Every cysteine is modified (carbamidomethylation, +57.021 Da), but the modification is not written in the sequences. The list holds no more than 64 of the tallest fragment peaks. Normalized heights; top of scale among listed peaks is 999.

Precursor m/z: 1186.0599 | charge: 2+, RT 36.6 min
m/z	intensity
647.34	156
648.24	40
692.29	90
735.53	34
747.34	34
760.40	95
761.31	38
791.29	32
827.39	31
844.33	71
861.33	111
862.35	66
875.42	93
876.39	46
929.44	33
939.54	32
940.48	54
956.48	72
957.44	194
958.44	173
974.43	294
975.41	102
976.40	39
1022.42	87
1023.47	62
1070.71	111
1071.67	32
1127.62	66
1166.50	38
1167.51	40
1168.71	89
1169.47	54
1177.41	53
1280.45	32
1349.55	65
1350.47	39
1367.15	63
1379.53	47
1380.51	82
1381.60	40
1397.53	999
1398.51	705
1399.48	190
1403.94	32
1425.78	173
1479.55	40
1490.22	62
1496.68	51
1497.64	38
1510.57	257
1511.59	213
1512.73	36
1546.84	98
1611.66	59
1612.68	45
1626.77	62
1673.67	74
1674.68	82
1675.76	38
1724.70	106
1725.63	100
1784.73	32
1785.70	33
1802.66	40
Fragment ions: 647.34 [y6]; 760.40 [y7]; 875.42 [y8]; 1022.42 [y9]; 1397.53 [y12]; 1510.57 [y13]; 1673.67 [y14]; 861.33 [b7]; 974.43 [b8]; 1349.55 [b11]; 1496.68 [b12]; 1611.66 [b13]; 1724.70 [b14]; 1070.71 [b18++]; 1167.51 [y10-H2O]; 1379.53 [y12-H2O]; 1380.51 [y12-NH3]; 1784.73 [y15-NH3]; 844.33 [b7-NH3]; 957.44 [b8-NH3]; 1479.55 [b12-NH3]; 648.24 [y6 M+1]; 761.31 [y7 M+1]; 862.35 [b7 M+1]; 876.39 [y8 M+1]; 975.41 [b8 M+1]; 1023.47 [y9 M+1]; 1350.47 [b11 M+1]; 1381.60 [y12-NH3 M+1]; 1398.51 [y12 M+1]; 1497.64 [b12 M+1]; 1511.59 [y13 M+1]; 1612.68 [b13 M+1]; 1674.68 [y14 M+1]; 1725.63 [b14 M+1]; 1785.70 [y15-NH3 M+1]
ID: INDVQQYLPDYFDIKDGDNV
Estimated confidence: near certain
Alternatives: -
Elemental formula: C106H155N25O37; Explained intensity: 73%; Backbone bonds with an ion: 8 of 19; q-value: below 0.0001; Precursor neutral mass: 2370.105 Da

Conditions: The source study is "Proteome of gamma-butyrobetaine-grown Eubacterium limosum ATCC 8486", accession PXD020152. The biological source of the sample is Eubacterium limosum. Recorded for this sample: strain: ATCC 8486; genome: CP019962.1; material: cells; treatment: gamma-butyrobetaine as growth substrate; dose: 50 mM; medium: defined anaerobic low salt medium. The digesting enzyme was trypsin. Tandem mass spectra were obtained on Orbitrap Fusion. The fragment scans are low resolution (about ±0.5 m/z).